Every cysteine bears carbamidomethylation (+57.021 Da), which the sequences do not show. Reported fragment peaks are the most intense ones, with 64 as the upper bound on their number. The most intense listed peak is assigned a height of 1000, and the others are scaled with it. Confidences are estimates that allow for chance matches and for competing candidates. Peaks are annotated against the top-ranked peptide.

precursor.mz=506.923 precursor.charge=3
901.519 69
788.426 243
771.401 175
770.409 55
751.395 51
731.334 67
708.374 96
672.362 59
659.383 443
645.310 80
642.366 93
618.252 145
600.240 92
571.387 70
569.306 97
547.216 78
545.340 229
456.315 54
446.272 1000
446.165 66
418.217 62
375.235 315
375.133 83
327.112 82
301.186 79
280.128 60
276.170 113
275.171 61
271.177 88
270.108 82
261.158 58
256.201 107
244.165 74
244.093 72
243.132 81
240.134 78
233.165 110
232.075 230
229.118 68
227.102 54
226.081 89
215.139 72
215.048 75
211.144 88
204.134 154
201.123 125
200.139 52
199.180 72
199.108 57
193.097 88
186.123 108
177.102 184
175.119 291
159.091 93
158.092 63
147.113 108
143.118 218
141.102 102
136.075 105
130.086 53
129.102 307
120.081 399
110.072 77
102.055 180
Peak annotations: E immonium (102.055), y(1)-NH3+ (158.092), y(1)+ (175.119), int. SL (201.123), int. LE-CO (215.139), int. EN-H2O (226.081), b(2)+ (232.075), int. LE (243.132), int. EN (244.093), y(2)-NH3+ (271.177), int. CVD (375.133), y(3)+ (375.235), b(4)+ (446.165), y(4)+ (446.272), y(5)+ (545.340), b(5)+ (547.216), b(6)-H2O+ (600.240), b(6)+ (618.252), y(6)+ (659.383), b(7)+ (731.334), y(7)-H2O+ (770.409), y(7)-NH3+ (771.401), y(7)+ (788.426)
Possible peptides:
1) ACVDTALENVASLR, probability 99%
Modifications: only the fixed ones
Calculated mass: 1517.7508 Da
Matched intensity: 51%
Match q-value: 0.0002
Protein's organism: Equus caballus
Measured neutral mass: 1517.747 Da

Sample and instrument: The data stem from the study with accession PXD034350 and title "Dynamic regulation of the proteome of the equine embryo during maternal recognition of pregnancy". The sample is from Equus caballus. Embryo samples concentrated on 10K Amicon filters, short SDS-PAGE, in-gel reduction, alkylation, LysC and trypsin digestion; nano-LC on a 50 cm C18 EasySpray column coupled to a Q Exactive HF-X, data-dependent acquisition, MaxQuant analysis. The sample: material: embryo (conceptus). Enzymatic digestion was performed using trypsin. Fragmentation was done with HCD.